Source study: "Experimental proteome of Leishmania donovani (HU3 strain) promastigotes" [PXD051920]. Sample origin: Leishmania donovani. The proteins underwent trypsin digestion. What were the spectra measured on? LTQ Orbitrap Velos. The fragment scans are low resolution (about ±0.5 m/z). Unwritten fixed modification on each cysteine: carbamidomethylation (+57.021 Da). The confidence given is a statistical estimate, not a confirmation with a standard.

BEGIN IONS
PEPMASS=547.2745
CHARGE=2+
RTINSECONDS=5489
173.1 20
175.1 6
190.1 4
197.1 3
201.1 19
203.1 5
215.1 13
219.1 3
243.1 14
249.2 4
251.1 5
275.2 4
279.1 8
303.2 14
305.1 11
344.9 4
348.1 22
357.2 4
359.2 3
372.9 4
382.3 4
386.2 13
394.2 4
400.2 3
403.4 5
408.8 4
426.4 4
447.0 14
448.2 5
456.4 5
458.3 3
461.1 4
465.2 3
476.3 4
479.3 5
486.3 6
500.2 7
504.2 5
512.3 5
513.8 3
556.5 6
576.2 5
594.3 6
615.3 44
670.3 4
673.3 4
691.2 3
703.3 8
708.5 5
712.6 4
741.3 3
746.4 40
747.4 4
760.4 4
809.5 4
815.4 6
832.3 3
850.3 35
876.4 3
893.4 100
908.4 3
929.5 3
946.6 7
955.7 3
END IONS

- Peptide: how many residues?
  10 residues long.

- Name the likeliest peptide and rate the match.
  1. SLFMDNPAAK [0.99]

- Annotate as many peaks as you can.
  893.4 y8
615.3 y6
746.4 y7
348.1 b3
173.1 a2
201.1 b2
386.2 y4
500.2 y5
594.3 b5
576.2 b5-H2O
479.3 b4
747.4 y7 M+1
461.1 b4-H2O
929.5 b9-H2O
691.2 b6-NH3

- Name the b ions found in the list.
  b2, b3, b4 and b5.

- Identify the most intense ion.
  The ion y8 gives the peak at m/z 893.4; it corresponds to the last 8 residues (FMDNPAAK), charge 1+.

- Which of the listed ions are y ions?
  y4, y5, y6, y7 and y8.

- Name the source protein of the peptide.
  CCT-beta (CGC20_32745, A0A3S7X0N9), residues 72 to 81.